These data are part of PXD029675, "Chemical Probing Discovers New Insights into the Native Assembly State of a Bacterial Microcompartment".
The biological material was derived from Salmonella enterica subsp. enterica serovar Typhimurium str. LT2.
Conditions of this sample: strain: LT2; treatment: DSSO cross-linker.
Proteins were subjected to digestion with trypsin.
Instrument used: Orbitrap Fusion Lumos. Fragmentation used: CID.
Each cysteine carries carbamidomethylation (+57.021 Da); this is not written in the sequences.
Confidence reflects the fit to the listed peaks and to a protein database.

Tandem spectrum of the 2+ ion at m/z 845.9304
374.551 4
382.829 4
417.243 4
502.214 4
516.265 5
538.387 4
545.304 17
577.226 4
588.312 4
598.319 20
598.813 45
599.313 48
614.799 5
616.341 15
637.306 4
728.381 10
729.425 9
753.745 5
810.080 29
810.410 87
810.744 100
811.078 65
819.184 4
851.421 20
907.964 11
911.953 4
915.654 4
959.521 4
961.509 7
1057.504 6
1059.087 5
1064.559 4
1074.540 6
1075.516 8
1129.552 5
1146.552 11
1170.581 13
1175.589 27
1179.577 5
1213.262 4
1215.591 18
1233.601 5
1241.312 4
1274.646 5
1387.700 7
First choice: DSTLVTDETLAQIER [very high, 99%]
PTMs: none
Formula: C70H119N19O29
Intensity explained: 17%
Cleavages seen: 8 of 14
Stretches of unproven order: D1-V5, E8-T9, E14-R15
Assignments: 417.24 [y3], 516.27 [b5], 545.30 [y4], 616.34 [y5], 729.43 [y6], 959.52 [y8], 1057.50 [b10-H2O], 1074.54 [y9], 1075.52 [b10], 1146.55 [b11], 1175.59 [y10], 1387.70 [b13]